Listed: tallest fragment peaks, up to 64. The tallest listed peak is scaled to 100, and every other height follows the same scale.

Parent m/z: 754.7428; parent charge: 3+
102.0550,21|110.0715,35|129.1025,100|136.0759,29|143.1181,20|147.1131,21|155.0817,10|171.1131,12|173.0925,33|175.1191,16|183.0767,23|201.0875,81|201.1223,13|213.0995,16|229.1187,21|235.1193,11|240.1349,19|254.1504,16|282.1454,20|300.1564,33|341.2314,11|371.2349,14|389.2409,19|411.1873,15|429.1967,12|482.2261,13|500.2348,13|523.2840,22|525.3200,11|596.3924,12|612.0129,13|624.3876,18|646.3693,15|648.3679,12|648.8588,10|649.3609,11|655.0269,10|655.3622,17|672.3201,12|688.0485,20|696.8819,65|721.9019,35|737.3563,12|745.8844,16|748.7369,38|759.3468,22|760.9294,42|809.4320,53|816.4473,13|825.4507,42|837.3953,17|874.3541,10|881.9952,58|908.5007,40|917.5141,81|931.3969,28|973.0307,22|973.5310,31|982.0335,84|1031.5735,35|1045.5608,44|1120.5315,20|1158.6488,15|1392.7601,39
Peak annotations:
ion	m/z
a1	102.0550
H immonium	110.0715
Y immonium	136.0759
int AV-CO	143.1181
int AV	171.1131
a2	173.0925
y1	175.1191
b2-H2O	183.0767
b2	201.0875
int VE-CO	201.1223
int VE	229.1187
int PH	235.1193
b3-H2O	282.1454
b3	300.1564
y3-H2O	341.2314
b4-H2O	411.1873
b4	429.1967
b5-H2O	482.2261
b5	500.2348
y8^2	523.2840
y5	646.3693
y16^3	655.0269
y16^3+i	655.3622
y17^3	688.0485
y11^2	696.8819
parent-H2O^3	748.7369
y12^2	760.9294
y6	809.4320
y13-H2O^2	816.4473
y13^2	825.4507
y14^2	881.9952
y7	908.5007
y15^2	917.5141
y16-H2O^2	973.0307
y16-H2O^2+i	973.5310
y16^2	982.0335
y17^2	1031.5735
y8	1045.5608
y9	1158.6488
y11	1392.7601
Assignment: EAVEALEKPHLHVYTWALR - 0.99
Mods: none; Molecular formula: C105H160N28O28; Precursor mass error: +4.8 ppm; Explained intensity: 72%; Cleavages seen: 13 of 18; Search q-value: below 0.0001; Species: Methanococcus maripaludis; Residues whose order the peaks leave open: E1-A2, P9-H10, T15-L18

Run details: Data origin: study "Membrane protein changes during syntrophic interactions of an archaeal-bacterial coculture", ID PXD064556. Species in the dataset: Nitratidesulfovibrio vulgaris str. Hildenborough and Methanococcus maripaludis S2. The sample: treatment: monoculture; material: whole cells; medium: CCMA medium, anaerobic, 37 °C; time: stationary phase. Protein digestion was performed with trypsin. Instrument: Orbitrap Exploris 480, HCD.